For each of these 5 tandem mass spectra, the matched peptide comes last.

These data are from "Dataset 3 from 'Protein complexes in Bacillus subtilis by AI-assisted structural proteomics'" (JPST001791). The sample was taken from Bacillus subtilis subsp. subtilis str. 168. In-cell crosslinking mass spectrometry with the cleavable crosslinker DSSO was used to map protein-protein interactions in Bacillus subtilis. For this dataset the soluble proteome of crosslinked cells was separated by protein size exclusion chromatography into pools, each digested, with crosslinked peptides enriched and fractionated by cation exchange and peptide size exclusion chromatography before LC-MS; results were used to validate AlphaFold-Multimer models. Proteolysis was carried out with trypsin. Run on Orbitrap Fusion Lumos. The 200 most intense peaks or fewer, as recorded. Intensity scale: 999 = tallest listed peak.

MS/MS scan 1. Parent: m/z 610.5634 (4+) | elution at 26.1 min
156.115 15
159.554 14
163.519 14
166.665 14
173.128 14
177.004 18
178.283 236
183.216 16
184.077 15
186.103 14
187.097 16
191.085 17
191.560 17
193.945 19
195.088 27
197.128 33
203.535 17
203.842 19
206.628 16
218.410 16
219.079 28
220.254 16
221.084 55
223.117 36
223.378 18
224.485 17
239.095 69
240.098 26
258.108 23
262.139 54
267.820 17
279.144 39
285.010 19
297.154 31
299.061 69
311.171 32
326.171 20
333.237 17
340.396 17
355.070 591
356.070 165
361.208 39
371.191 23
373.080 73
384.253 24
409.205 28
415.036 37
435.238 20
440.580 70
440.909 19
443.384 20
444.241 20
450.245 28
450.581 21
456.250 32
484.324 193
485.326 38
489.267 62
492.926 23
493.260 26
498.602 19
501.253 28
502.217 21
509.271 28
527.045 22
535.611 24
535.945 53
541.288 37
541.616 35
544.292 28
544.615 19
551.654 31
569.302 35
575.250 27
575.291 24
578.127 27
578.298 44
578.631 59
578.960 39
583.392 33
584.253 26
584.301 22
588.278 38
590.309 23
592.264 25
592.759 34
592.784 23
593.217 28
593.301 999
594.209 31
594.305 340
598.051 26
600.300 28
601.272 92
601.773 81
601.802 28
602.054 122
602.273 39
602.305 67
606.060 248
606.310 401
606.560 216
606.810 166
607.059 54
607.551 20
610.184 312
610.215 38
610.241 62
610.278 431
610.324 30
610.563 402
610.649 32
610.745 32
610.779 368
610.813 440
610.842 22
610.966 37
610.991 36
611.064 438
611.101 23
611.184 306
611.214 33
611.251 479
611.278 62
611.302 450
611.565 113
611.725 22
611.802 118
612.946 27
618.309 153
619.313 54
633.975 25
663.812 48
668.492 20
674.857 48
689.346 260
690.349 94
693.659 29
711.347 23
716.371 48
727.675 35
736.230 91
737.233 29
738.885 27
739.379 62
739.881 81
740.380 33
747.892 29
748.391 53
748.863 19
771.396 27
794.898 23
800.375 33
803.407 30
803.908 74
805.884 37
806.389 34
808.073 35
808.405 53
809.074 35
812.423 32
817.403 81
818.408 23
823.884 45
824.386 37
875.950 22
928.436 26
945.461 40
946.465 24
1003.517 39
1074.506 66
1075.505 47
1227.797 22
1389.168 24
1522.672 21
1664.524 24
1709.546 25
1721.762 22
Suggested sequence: QGGLGIIHKNM(ox)SIEQQAEQVDK (90%)
Explained peaks:
ion	m/z
y2	262.139
y3	361.208
IEQ internal	371.191
y7^2	409.205
y4	489.267
b6-NH3	509.271
b15^3	541.616
b16^3	584.301
y5-H2O	600.300
prec-H2O^4	606.060
prec-NH3^4	606.310
prec-NH3^4 iso1	606.560
prec-NH3^4 iso2	606.810
prec-NH3^4 iso3	607.059
prec^4	610.563
y5	618.309
y5 iso1	619.313
b13-NH3^2	674.857
y6	689.346
y6 iso1	690.349
b14-H2O^2	738.885
b14-NH3^2	739.379
b14-NH3^2 iso1	739.881
b14-NH3^2 iso2	740.380
b14^2	747.892
b14^2 iso1	748.391
y7-NH3	800.375
b15-NH3^2	803.407
y7	817.403
y7 iso1	818.408
y14-NH3^2	823.884
y14-NH3^2 iso1	824.386
b16^2	875.950
y8-NH3	928.436
y8	945.461
y8 iso1	946.465
y9	1074.506
y9 iso1	1075.505

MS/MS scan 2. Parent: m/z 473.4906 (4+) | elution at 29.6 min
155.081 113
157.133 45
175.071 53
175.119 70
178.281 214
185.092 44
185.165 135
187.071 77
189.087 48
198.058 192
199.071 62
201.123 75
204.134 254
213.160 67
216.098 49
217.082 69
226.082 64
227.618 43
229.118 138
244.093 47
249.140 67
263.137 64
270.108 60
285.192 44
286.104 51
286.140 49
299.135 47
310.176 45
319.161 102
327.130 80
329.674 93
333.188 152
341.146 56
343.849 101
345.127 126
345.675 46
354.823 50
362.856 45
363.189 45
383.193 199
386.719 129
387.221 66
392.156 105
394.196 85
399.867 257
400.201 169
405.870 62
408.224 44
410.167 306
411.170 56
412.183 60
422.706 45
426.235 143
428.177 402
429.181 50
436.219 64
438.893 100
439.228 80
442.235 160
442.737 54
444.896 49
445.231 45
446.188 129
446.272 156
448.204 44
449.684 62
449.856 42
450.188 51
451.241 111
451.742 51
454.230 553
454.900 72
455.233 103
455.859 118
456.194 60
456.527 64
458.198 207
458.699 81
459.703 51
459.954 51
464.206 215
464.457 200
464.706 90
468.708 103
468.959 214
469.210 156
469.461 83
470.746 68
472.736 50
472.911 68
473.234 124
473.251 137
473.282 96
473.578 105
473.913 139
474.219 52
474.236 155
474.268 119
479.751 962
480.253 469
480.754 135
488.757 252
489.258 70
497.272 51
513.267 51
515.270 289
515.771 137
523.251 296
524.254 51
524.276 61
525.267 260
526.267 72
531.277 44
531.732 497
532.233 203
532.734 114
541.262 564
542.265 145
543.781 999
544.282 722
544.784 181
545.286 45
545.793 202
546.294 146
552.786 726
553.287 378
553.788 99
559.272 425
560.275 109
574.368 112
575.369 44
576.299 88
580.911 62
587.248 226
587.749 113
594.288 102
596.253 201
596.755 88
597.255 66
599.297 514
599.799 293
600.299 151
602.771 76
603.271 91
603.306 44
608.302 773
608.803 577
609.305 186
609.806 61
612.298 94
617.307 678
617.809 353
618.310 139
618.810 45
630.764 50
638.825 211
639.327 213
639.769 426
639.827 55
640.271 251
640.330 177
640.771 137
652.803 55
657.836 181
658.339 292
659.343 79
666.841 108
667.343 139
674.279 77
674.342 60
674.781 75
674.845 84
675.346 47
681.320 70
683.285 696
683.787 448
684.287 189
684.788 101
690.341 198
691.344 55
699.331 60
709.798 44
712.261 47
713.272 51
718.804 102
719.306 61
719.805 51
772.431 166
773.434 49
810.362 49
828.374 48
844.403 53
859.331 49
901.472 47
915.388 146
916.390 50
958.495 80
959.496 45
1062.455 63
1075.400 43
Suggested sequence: ENTTIVEGAGETDKISAR (99%)
Explained peaks:
ion	m/z
y1	175.119
IV-CO internal	185.165
EG internal	187.071
TD-CO internal	189.087
TD-H2O internal	199.071
IS internal	201.123
IV internal	213.160
a2	216.098
TD internal	217.082
b2-H2O	226.082
VE internal	229.118
b2	244.093
VEG internal	286.140
b3-H2O	327.130
y3	333.188
y7-H2O^2	386.719
y7-H2O^2 iso1	387.221
b4-H2O	428.177
b4-H2O iso1	429.181
y13^3	444.896
y13^3 iso1	445.231
b4	446.188
y4	446.272
y8-H2O^2	451.241
y8-H2O^2 iso1	451.742
ETDK internal	474.219
y9-H2O^2	479.751
y9-H2O^2 iso1	480.253
y9-H2O^2 iso2	480.754
y9^2	488.757
y9^2 iso1	489.258
y10-H2O^2	515.270
y10-H2O^2 iso1	515.771
y10^2	524.276
a5	531.277
b5-H2O	541.262
b5-H2O iso1	542.265
y11-H2O^2	543.781
y11-H2O^2 iso1	544.282
y11-H2O^2 iso2	544.784
y11-H2O^2 iso3	545.286
y11^2	552.786
y11^2 iso1	553.287
y11^2 iso2	553.788
b5	559.272
b5 iso1	560.275
y5	574.368
y5 iso1	575.369
y12-H2O^2	608.302
y12-H2O^2 iso1	608.803
y12-H2O^2 iso2	609.305
y12-H2O^2 iso3	609.806
y12^2	617.307
y12^2 iso1	617.809
y12^2 iso2	618.310
y12^2 iso3	618.810
y13-H2O^2	657.836
b6	658.339
b6 iso1	659.343
y13^2	666.841
y13^2 iso1	667.343
y7-H2O	772.431
y7-H2O iso1	773.434
b8	844.403
y8-H2O	901.472
y9-H2O	958.495
y9-H2O iso1	959.496

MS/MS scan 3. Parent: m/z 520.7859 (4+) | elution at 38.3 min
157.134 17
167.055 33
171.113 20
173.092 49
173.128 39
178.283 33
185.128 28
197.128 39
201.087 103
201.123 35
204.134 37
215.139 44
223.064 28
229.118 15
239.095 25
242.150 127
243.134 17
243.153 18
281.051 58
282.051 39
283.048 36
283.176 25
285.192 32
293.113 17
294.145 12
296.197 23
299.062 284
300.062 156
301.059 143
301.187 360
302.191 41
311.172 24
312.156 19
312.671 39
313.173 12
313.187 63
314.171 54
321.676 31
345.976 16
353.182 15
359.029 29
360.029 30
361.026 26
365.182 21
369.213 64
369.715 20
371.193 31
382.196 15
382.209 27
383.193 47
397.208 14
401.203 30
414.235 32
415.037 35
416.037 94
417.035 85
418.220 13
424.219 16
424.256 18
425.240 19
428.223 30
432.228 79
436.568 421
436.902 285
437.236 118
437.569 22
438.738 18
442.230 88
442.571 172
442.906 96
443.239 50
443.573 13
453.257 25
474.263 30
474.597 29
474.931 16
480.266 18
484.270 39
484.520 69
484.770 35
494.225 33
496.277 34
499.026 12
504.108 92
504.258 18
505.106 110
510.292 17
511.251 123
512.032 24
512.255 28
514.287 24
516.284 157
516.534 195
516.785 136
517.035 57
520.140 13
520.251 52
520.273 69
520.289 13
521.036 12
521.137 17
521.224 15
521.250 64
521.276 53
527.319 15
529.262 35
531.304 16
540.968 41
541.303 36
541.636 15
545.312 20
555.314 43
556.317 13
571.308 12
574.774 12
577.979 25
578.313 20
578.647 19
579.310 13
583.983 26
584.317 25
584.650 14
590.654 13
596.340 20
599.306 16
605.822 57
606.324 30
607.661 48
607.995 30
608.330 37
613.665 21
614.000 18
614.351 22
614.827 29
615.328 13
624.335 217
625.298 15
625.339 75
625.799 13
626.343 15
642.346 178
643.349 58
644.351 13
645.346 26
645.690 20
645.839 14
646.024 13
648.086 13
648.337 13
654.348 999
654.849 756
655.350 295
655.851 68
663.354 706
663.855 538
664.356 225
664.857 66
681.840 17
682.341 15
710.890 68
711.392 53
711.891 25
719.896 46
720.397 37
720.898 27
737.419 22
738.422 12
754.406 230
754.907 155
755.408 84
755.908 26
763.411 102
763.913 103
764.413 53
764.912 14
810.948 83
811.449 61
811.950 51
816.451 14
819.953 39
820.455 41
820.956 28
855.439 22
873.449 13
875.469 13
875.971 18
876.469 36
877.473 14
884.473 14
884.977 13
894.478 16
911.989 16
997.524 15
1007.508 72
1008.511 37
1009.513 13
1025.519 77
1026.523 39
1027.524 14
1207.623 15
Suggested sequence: AGLAEISLPARQPGSSIMPGK (99%)
Explained peaks:
ion	m/z
LA-CO internal	157.134
GL internal	171.113
AE-CO internal	173.092
IS-CO internal	173.128
LA internal	185.128
AE internal	201.087
IS internal	201.123
y2	204.134
EI-CO internal	215.139
b3	242.150
EI internal	243.134
b3 iso1	243.153
y3-H2O	283.176
a4	285.192
y3	301.187
y3 iso1	302.191
b4	313.187
LAE internal	314.171
SLPA internal	369.213
GLAE internal	371.193
AEIS internal	401.203
a5	414.235
b5-H2O	424.219
y9-H2O^2	428.223
y4	432.228
b5	442.230
y13^3	442.571
y13^3 iso1	442.906
y13^3 iso2	443.239
y13^3 iso3	443.573
PARQ internal	453.257
y14^3	480.266
prec-H2O^4	516.284
prec-NH3^4	516.534
prec-NH3^4 iso1	516.785
prec-NH3^4 iso2	517.035
a6	527.319
b11-H2O^2	531.304
y5	545.312
b6	555.314
b6 iso1	556.317
y12-H2O^2	605.822
y12-H2O^2 iso1	606.324
y18^3	613.665
y18^3 iso1	614.000
a7	614.351
y12^2	614.827
y12^2 iso1	615.328
b7-H2O	624.335
b7-H2O iso1	625.339
b7-H2O iso2	626.343
b7	642.346
b7 iso1	643.349
b7 iso2	644.351
y13-H2O^2	654.348
y13-H2O^2 iso1	654.849
y13-H2O^2 iso2	655.350
y13-H2O^2 iso3	655.851
y13^2	663.354
y13^2 iso1	663.855
y13^2 iso2	664.356
y13^2 iso3	664.857
y14-H2O^2	710.890
y14-H2O^2 iso1	711.392
y14-H2O^2 iso2	711.891
y14^2	719.896
y14^2 iso1	720.397
y14^2 iso2	720.898
b8-H2O	737.419
b8-H2O iso1	738.422
y15-H2O^2	754.406
y15-H2O^2 iso1	754.907
y15-H2O^2 iso2	755.408
y15-H2O^2 iso3	755.908
y15^2	763.411
y15^2 iso1	763.913
y15^2 iso2	764.413
y15^2 iso3	764.912
y16-H2O^2	810.948
y16-H2O^2 iso1	811.449
y16-H2O^2 iso2	811.950
y16^2	819.953
y16^2 iso1	820.455
y16^2 iso2	820.956
y9-H2O	855.439
y9	873.449
y17-H2O^2	875.469
y17-H2O^2 iso1	875.971
y17-H2O^2 iso2	876.469
y17^2	884.473
y17^2 iso1	884.977

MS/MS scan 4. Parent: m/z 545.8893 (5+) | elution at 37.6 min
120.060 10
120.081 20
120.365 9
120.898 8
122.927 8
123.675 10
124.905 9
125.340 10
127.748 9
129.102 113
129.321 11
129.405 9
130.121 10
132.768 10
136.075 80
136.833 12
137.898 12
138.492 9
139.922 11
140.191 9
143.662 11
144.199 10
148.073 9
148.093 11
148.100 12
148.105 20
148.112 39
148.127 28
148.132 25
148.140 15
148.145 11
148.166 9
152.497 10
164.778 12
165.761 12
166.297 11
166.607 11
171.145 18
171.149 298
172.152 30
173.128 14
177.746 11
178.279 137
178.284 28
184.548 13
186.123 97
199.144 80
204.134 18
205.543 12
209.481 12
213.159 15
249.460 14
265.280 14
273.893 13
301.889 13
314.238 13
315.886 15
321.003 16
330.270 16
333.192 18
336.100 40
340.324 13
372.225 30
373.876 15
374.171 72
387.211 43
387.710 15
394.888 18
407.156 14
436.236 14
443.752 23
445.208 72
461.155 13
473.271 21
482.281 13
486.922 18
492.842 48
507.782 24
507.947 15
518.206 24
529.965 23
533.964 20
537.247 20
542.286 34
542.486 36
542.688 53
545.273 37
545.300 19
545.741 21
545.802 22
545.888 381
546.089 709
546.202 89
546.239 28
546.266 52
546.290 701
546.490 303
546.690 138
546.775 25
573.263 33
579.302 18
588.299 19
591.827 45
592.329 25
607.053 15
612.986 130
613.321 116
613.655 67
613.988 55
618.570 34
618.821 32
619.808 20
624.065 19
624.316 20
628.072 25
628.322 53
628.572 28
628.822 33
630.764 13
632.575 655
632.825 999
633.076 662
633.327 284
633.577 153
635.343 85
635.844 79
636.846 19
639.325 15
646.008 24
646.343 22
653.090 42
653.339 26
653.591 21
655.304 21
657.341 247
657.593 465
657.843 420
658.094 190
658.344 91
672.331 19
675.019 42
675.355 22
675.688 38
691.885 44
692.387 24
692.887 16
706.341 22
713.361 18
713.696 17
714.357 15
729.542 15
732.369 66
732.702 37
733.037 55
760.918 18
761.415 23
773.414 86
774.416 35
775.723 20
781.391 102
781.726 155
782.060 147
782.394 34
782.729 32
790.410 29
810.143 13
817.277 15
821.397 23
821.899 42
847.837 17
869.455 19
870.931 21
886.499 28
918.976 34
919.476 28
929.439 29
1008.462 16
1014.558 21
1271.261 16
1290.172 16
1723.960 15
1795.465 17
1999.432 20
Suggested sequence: VVGKFGDSVTTDHISPAGAIGKDTPAGK (99%)
Explained peaks:
ion	m/z
imm F	120.081
y1-H2O	129.102
a2	171.149
a2 iso1	172.152
y2-H2O	186.123
b2	199.144
y2	204.134
GKF internal	333.192
y4	372.225
y8^2	387.211
y8^2 iso1	387.710
y13^3	394.888
FGDS internal	407.156
b9-H2O^2	436.236
y9^2	443.752
y5	473.271
y11^2	507.782
prec-H2O^5	542.286
prec-NH3^5	542.486
prec-NH3^5 iso1	542.688
prec^5	545.888
prec^5 iso1	546.089
y18^3	579.302
y6	588.299
y13^2	591.827
y13^2 iso1	592.329
y19^3	612.986
y19^3 iso1	613.321
y19^3 iso2	613.655
y19^3 iso3	613.988
y14^2	635.343
y14^2 iso1	635.844
y20^3	646.008
y20^3 iso1	646.343
b13^2	672.331
y21^3	675.019
y21^3 iso1	675.355
y21^3 iso2	675.688
y15^2	691.885
y15^2 iso1	692.387
y15^2 iso2	692.887
y22^3	713.361
y22^3 iso1	713.696
y23^3	732.369
y23^3 iso1	732.702
y23^3 iso2	733.037
y8	773.414
y8 iso1	774.416
y24^3	781.391
y24^3 iso1	781.726
y24^3 iso2	782.060
y24^3 iso3	782.394
b8	790.410
y9	886.499
y19^2	918.976
y19^2 iso1	919.476
y11	1014.558

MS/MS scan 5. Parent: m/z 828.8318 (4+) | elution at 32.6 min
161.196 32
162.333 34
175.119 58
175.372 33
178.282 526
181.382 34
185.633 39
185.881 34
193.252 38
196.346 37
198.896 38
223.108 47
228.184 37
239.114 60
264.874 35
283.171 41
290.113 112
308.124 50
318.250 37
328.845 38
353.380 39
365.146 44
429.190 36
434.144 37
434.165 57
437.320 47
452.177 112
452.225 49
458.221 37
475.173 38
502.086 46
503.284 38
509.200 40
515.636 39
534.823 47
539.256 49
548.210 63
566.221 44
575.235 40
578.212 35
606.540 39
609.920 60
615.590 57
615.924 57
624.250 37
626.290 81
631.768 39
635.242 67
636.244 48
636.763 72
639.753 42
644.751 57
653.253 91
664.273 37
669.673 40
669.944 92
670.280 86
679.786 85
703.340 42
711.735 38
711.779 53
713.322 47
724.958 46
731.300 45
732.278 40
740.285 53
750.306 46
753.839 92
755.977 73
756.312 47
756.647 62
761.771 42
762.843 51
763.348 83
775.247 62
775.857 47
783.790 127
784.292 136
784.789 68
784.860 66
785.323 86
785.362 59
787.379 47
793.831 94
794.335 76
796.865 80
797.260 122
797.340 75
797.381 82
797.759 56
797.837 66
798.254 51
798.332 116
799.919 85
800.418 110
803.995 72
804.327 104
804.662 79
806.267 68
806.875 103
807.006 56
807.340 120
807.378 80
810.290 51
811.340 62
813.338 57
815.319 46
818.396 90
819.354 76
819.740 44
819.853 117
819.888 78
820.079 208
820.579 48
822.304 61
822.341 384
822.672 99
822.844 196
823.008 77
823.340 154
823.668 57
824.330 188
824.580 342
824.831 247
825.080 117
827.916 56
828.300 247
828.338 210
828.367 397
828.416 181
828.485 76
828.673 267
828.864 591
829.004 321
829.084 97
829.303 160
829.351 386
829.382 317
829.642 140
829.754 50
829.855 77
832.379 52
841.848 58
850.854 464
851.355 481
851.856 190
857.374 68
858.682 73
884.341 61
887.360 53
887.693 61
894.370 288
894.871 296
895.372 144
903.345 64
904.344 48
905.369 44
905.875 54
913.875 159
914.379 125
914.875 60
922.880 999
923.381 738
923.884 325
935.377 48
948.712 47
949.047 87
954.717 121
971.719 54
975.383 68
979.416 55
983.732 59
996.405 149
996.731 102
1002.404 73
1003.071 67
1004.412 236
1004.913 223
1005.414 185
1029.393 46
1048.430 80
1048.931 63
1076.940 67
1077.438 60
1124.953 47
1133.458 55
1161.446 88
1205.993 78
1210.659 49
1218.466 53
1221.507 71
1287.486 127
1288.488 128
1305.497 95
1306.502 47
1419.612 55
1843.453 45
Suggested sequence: GSYGSGGSSYGSGGGSYGSGGGGGGHGSYGSGSSSGGYR (99%)
Explained peaks:
ion	m/z
y1	175.119
b3-H2O	290.113
b3	308.124
b4	365.146
y9^2	429.190
b5-H2O	434.165
b5	452.177
y4	452.225
b6	509.200
y5	539.256
b7-H2O	548.210
b7	566.221
y22^3	615.590
y22^3 iso1	615.924
y6	626.290
b8-H2O	635.242
b8-H2O iso1	636.244
b8	653.253
y23^3	669.944
y23^3 iso1	670.280
y14^2	679.786
y7	713.322
b9	740.285
y27^3	755.977
y27^3 iso1	756.312
y27^3 iso2	756.647
y18-NH3^2	785.323
y18^2	793.831
y18^2 iso1	794.335
y29^3	803.995
y29^3 iso1	804.327
y29^3 iso2	804.662
y19-H2O^2	813.338
y19^2	822.341
y19^2 iso1	822.844
y19^2 iso2	823.340
prec-H2O^4	824.330
prec-NH3^4	824.580
prec-NH3^4 iso1	824.831
prec-NH3^4 iso2	825.080
y20-H2O^2	841.848
y20^2	850.854
y20^2 iso1	851.355
y20^2 iso2	851.856
y9	857.374
y31^3	887.360
y31^3 iso1	887.693
y21^2	894.370
y21^2 iso1	894.871
y21^2 iso2	895.372
b10	903.345
b10 iso1	904.344
y22-H2O^2	913.875
y22-H2O^2 iso1	914.379
y22-H2O^2 iso2	914.875
y22^2	922.880
y22^2 iso1	923.381
y22^2 iso2	923.884
y33^3	935.377
y36^3	1002.404
y23^2	1004.412
y23^2 iso1	1004.913
y23^2 iso2	1005.414
b12-H2O	1029.393
y27-NH3^2	1124.953
y27^2	1133.458
b14	1161.446
b15	1218.466
y13	1221.507
b16-H2O	1287.486
b16-H2O iso1	1288.488
b16	1305.497
b16 iso1	1306.502